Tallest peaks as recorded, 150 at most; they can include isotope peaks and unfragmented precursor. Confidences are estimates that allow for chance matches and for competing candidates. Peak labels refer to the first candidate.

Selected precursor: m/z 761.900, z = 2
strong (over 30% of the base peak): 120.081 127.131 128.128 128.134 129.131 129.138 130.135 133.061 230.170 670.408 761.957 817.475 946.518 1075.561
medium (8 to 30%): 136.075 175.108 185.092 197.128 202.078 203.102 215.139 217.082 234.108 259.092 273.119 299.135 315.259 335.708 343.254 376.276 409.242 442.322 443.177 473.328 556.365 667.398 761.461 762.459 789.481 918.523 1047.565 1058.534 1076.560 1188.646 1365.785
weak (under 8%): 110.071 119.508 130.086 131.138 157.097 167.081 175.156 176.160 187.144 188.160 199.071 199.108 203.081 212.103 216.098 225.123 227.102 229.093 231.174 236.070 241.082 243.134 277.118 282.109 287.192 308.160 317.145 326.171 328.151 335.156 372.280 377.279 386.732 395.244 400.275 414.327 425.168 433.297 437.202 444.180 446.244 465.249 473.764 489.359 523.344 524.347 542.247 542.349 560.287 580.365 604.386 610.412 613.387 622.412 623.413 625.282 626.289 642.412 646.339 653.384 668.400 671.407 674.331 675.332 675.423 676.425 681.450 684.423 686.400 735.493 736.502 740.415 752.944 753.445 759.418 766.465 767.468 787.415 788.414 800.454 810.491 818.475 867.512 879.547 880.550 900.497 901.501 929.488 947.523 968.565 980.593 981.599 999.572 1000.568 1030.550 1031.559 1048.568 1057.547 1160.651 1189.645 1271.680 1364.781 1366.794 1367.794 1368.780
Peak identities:
ion	m/z
F immonium	120.081
reporter	127.131
reporter	128.128
reporter	128.134
reporter	129.131
reporter	129.138
reporter	130.135
reporter	131.138
y1	133.061
int. TT-CO	175.108
int. TT-H2O	185.092
int. IT-CO	187.144
int. IT-H2O	197.128
int. TT	203.102
int. IT	215.139
y2-H2O	216.098
y2-NH3	217.082
int. EI-H2O	225.123
int. NN	229.093
intact tag	230.170
intact tag isotope	231.174
y2	234.108
int. EE-H2O	241.082
int. EI	243.134
int. EE	259.092
int. FE	277.118
a1	315.259
y3-H2O	317.145
y3	335.156
b1	343.254
a2	414.327
b2	442.322
b3	556.365
a4	642.412
b4-NH3	653.384
b4	670.408
b4 isotope	671.407
a5	789.481
b5-NH3	800.454
b5	817.475
b5 isotope	818.475
a6	918.523
b6-NH3	929.488
b6	946.518
b6 isotope	947.523
a7	1047.565
a7 isotope	1048.568
b7-H2O	1057.547
b7-NH3	1058.534
b7	1075.561
b7 isotope	1076.560
a8	1160.651
b8	1188.646
b8 isotope	1189.645
b9-H2O	1271.680
Plausible peptides:
1. (tmt)-IVNNFEEITTN	0.99
PTMs: a TMT 6/10/11-plex tag on the N-terminus
Chemical formula: C64[13C]4H108N15[15N]O23
Matched intensity: 64%
Bond coverage: 10 of 10
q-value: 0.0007
Specificity: one end was not made by the enzyme
Residues whose order the peaks leave open: none

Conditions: The sample originates from Chryseobacterium sp. P567. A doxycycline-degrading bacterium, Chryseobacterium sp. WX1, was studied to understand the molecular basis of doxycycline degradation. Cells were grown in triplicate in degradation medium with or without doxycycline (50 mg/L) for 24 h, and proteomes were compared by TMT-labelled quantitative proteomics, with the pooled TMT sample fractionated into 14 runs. Experimental condition: strain: WX1; material: cells; time: 24 h; medium: doxycycline degradation medium. The protease used was trypsin. Mass spectrometer: Orbitrap Exploris 480. Fragmentation method: HCD.